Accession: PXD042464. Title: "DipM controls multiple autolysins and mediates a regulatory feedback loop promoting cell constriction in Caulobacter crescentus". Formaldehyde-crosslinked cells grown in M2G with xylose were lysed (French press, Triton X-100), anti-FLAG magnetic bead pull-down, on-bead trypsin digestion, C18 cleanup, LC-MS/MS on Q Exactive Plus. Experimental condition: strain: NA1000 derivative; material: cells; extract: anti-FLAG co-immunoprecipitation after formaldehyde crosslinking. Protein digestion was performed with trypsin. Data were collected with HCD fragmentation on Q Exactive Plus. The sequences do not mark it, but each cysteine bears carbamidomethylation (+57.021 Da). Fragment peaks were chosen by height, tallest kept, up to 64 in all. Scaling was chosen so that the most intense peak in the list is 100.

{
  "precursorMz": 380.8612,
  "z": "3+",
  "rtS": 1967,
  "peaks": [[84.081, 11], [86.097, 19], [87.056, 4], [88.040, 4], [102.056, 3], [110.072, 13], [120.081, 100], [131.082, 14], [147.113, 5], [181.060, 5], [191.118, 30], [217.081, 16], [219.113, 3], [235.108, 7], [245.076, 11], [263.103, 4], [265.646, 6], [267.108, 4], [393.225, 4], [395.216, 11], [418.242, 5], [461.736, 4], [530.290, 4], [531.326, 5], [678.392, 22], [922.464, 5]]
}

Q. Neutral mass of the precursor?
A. The value is 1139.562 Da, the product of (m/z − 1.00728) and 3.

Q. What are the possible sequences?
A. AFDEFLRDK
Match probability: 99%

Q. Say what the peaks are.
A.
147.113	y1 +K
418.242	y3 +RD
531.326	y4 +L
678.392	y5 +F
922.464	y7 +DE
461.736	y7++
219.113	b2 +AF
395.216	y6-H2O++
191.118	a2
217.081	internal DE-CO
235.108	internal FD-CO
245.076	internal DE
263.103	internal FD
84.081	imm. K-NH3
86.097	imm. L/I
88.040	imm. D
102.056	imm. E
120.081	imm. F

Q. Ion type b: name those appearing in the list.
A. b2.

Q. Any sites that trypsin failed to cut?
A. It contains 1, located after R7.

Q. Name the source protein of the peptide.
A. Lrp-family transcriptional regulator (CCNA_03281, A0A0H3CCW8), residues 119 to 127.